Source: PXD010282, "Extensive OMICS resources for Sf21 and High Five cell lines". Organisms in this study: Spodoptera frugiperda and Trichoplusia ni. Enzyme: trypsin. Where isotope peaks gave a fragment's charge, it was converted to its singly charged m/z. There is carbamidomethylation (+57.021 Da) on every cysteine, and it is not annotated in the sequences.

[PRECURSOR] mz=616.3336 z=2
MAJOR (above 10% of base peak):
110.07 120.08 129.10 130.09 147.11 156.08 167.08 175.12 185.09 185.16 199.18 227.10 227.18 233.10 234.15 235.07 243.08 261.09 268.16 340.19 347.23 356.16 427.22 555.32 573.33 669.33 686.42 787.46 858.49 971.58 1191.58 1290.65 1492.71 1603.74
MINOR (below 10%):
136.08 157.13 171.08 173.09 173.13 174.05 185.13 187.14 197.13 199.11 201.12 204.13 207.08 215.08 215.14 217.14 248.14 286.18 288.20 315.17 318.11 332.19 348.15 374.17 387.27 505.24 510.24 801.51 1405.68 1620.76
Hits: {"EMLATLPELSK": 0.99}
Precursor mass error: -0.3 ppm | Order taken from the database: E1-M2, P7-E8
Ion assignments:
573.33 y_5
233.10 a_2
261.09 b_2
340.19 internal LPE
686.42 y_6
347.23 y_3
787.46 y_7
858.49 y_8
356.16 b_3-H2O
129.10 y_1-H2O
268.16 internal LAT-H2O
147.11 y_1
234.15 y_2
243.08 b_2-H2O
555.32 y_5-H2O
427.22 internal PELS
971.58 y_9
130.09 y_1-NH3
286.18 internal LAT
374.17 b_3